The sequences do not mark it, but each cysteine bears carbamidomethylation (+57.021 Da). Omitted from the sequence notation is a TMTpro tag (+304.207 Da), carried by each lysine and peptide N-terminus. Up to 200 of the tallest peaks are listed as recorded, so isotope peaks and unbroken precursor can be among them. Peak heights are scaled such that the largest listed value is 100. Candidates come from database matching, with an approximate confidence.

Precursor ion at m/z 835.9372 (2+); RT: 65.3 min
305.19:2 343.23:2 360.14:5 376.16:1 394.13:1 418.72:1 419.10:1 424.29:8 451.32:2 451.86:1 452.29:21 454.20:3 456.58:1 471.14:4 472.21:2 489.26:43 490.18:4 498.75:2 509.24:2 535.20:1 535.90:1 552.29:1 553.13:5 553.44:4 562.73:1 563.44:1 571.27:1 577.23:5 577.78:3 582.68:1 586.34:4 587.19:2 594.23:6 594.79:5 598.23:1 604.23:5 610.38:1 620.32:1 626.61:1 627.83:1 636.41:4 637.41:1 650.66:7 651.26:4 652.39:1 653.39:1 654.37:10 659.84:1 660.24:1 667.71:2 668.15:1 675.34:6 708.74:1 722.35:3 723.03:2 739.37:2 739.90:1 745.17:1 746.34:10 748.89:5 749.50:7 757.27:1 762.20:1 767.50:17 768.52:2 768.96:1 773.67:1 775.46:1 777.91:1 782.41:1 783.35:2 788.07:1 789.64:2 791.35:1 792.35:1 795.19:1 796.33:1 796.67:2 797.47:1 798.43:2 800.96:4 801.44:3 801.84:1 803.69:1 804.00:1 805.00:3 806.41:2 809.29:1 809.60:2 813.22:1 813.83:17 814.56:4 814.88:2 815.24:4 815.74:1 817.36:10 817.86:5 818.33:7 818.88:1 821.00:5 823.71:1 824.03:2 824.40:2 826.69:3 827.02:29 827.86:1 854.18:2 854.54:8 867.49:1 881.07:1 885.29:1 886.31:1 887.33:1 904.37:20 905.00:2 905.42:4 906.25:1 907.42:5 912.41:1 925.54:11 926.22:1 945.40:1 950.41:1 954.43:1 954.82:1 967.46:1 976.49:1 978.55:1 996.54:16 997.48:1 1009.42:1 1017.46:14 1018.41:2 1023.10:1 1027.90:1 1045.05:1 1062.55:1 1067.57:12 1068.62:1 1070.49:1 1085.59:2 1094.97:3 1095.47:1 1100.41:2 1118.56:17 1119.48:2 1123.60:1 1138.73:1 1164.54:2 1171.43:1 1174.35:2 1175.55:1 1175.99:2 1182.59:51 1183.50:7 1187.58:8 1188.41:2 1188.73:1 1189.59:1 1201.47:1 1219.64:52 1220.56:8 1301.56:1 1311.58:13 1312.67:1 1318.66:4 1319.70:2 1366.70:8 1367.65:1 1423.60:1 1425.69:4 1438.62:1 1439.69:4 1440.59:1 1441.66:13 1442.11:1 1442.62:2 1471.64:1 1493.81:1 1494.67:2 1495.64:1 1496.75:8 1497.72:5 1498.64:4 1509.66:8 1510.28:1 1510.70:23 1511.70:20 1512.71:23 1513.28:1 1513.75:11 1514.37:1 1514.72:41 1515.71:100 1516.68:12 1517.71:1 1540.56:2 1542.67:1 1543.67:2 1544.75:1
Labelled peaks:
m/z 360.14: y3
m/z 489.26: y4
m/z 604.23: y5
m/z 675.34: y6
m/z 746.34: y7
m/z 817.36: y8
m/z 904.37: y9
m/z 1017.46: y10
m/z 1118.56: y11
m/z 1219.64: y12
m/z 452.29: b1
m/z 553.44: b2
m/z 654.37: b3
m/z 767.50: b4
m/z 854.54: b5
m/z 925.54: b6
m/z 996.54: b7
m/z 1067.57: b8
m/z 1182.59: b9
m/z 1311.58: b10
m/z 1425.69: b11
m/z 1496.75: b12
m/z 471.14: y4-H2O
m/z 586.34: y5-H2O
m/z 636.41: b3-H2O
m/z 749.50: b4-H2O
m/z 907.42: b6-H2O
m/z 424.29: a1
m/z 739.37: a4
m/z 827.02: p-H2O(2+)
m/z 490.18: y4 iso1
m/z 637.41: b3-H2O iso1
m/z 768.52: b4 iso1
m/z 997.48: b7 iso1
m/z 1018.41: y10 iso1
m/z 1068.62: b8 iso1
m/z 1119.48: y11 iso1
m/z 1183.50: b9 iso1
m/z 1220.56: y12 iso1
m/z 1312.67: b10 iso1
m/z 1497.72: b12 iso1
Hits:
1. FTTLSAAADENAR (99%)
Molecular formula: C65[13C]7H116N18[15N]2O25
Mass error: +0.1 ppm
Explained intensity: 45%
Cleavages seen: 12 of 12
Order not fixed by the main ion series: none

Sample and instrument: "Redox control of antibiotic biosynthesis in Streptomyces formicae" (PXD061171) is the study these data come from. The sample analysed here came from Streptomyces formicae. Experimental condition: material: whole-cell biomass; medium: SFM agar; time: 5 days growth. The sample was digested using trypsin. These are CID spectra acquired on Orbitrap Eclipse. Fragments were measured at unit resolution, so match them within 0.5 m/z.